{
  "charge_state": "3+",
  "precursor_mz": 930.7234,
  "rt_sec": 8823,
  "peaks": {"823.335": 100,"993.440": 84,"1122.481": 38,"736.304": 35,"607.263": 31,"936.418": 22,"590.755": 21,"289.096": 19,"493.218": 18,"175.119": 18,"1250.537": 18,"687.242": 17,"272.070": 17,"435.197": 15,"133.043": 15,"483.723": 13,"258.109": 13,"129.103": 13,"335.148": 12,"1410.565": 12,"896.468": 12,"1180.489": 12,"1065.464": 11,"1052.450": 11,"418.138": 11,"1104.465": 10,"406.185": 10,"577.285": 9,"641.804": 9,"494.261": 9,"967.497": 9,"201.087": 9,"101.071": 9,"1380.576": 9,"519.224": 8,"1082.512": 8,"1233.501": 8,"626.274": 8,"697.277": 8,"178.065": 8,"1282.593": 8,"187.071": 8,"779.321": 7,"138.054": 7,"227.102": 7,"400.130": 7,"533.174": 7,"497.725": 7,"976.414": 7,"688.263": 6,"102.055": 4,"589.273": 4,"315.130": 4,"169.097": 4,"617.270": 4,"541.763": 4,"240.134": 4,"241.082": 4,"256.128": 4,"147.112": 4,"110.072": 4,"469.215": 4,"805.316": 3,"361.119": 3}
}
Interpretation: VEHS(ph)PGPPLADAEC(cam)QEGLSENSAC(cam)R, 99%
Modifications: phosphorylation on S4, carbamidomethylation on C14 and carbamidomethylation on C24
Chemical formula: C109H173N34O46PS2
Intensity explained: 87%
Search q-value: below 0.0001
Source protein: GON-4-like protein (GON4L, Q3T8J9)
Position in protein: 1265-1289
Protein's organism: Homo sapiens
Annotated peaks: 823.34 = y7; 993.44 = y9; 1122.48 = y10; 736.30 = y6; 607.26 = y5; 936.42 = y8; 590.76 = b11²⁺; 289.10 = C(cam)Q internal; 493.22 = y4; 175.12 = y1; 1250.54 = y11; 687.24 = b6; 435.20 = b4-H3PO4; 133.04 = immonium C(cam); 258.11 = QE internal; 335.15 = y2; 1410.57 = y12; 896.47 = b9-H3PO4; 1180.49 = b11; 1065.46 = b10; 1052.45 = y19²⁺; 418.14 = EC(cam)Q internal; 1104.47 = y10-H2O; 406.19 = y3; 577.29 = b12-H3PO4²⁺; 641.80 = b13-H3PO4²⁺; 494.26 = PPLAD internal; 967.50 = b10-H3PO4; 201.09 = AE internal; 101.07 = immonium Q; 1380.58 = b13; 1082.51 = b11-H3PO4; 1233.50 = y11-NH3; 626.27 = b12²⁺; 697.28 = y12-NH3²⁺; 1282.59 = b13-H3PO4; 187.07 = AD internal; 400.13 = EC(cam)Q-H2O internal; 533.17 = b4; 497.73 = b9²⁺; 976.41 = b9-H2O; 102.06 = immonium E; 589.27 = b6-H3PO4; 315.13 = QEG internal; 617.27 = b12-H2O²⁺; 541.76 = b11-H3PO4²⁺; 110.07 = immonium H; 805.32 = y7-H2O; 361.12 = AEC(cam) internal

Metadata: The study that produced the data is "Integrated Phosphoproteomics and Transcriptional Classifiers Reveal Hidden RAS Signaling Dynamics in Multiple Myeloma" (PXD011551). Sample: Homo sapiens. Sample details: health: multiple myeloma; strain: AMO-1; extract: phosphopeptide enrichment (Fe3+-IMAC). The peptides come from proteins digested with trypsin. Fragmentation was carried out by HCD, with Q Exactive Plus as the instrument.